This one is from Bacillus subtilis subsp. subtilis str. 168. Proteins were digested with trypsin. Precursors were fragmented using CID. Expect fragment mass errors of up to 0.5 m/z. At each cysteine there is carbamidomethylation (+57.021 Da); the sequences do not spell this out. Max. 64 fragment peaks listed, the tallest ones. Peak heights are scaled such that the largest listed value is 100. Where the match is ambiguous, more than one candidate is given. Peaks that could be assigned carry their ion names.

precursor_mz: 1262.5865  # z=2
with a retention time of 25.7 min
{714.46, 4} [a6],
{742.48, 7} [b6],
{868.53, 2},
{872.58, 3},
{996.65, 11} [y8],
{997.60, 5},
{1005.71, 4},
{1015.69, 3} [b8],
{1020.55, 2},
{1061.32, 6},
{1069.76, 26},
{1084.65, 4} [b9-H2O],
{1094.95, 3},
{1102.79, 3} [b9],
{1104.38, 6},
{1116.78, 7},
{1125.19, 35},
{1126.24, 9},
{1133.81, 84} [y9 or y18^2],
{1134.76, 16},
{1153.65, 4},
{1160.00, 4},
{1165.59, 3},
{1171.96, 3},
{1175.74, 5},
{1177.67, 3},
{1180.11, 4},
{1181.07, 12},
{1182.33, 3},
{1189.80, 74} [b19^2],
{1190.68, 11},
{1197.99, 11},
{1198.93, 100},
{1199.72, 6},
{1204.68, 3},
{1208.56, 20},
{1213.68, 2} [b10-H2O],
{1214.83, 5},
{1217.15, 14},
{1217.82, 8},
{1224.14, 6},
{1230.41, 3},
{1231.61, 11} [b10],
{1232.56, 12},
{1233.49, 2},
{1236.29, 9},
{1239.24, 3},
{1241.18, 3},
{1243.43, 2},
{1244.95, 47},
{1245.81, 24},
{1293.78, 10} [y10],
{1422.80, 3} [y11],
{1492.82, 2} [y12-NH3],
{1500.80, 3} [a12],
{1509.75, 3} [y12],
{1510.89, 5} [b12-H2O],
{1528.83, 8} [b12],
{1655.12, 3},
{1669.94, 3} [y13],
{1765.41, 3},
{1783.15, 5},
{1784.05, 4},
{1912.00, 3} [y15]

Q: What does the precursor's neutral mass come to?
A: Subtract 1.00728 from the m/z and multiply the result by 2: 2523.158 Da.

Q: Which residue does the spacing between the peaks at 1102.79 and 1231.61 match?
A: With a residue mass of 129.04, glutamate (E) matches the gap of 128.82.

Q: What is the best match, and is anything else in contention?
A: EEVRVEICSECHPFYTGRQK, very high, 99%

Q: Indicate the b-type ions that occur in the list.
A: b6, b8, b9, b10, b12 and b19.